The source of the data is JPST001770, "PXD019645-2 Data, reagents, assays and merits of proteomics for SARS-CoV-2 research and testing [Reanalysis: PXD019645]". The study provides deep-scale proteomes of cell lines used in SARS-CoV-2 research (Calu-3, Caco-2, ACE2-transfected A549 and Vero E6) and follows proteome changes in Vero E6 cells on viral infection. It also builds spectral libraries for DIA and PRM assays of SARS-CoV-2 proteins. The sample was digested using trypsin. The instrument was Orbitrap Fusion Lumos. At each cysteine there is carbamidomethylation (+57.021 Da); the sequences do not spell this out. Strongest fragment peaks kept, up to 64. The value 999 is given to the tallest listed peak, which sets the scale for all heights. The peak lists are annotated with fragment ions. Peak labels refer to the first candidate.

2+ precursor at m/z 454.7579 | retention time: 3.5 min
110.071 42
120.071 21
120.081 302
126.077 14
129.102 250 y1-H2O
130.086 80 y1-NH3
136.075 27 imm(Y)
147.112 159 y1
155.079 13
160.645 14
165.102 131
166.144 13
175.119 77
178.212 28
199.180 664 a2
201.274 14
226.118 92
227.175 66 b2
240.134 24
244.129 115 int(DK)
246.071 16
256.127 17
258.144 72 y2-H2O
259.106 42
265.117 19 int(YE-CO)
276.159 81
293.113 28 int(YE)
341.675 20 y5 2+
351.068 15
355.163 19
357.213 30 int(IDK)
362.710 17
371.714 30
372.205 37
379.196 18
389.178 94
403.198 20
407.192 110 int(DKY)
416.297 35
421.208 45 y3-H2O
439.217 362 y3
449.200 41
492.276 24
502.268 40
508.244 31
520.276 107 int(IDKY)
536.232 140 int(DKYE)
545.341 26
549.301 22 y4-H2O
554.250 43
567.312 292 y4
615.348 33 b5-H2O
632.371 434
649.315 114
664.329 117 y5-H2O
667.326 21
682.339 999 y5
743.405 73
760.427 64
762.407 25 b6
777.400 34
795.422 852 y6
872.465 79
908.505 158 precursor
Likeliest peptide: IIDKYEK - 99%
Mods: none | Monoisotopic mass: 907.5015 Da | Mass error: -0.3 ppm | Share of listed intensity explained: 68% | Bonds covered: 5 of 6 | Observed mass: 907.501 Da